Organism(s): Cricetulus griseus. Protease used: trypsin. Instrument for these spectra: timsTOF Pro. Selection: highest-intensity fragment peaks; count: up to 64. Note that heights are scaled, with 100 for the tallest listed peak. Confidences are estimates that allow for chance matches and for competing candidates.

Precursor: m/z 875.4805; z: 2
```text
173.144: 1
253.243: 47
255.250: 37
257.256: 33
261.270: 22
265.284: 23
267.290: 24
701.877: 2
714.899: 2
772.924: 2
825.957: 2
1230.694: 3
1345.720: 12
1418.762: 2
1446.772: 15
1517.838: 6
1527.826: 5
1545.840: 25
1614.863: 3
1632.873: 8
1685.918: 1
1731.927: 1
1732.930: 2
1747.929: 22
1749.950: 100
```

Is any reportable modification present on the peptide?
Yes, the peptide carries a TMTpro tag on the N-terminus and a TMTpro tag on K1.

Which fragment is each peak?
{"1230.694": "b(5)", "1345.720": "b(6)", "1446.772": "b(7)", "1545.840": "b(8)", "1632.873": "b(9)", "1527.826": "b(8)-18", "1614.863": "b(9)-18", "1517.838": "a(8)", "1749.950": "precursor"}

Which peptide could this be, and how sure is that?
- (tmtpro)-K(tmtpro)YSNEDTVSV (99%)

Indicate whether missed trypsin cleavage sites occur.
missed=1; after K1.

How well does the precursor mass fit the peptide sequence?
Error +1.3 ppm vs. calculated m/z 875.4794.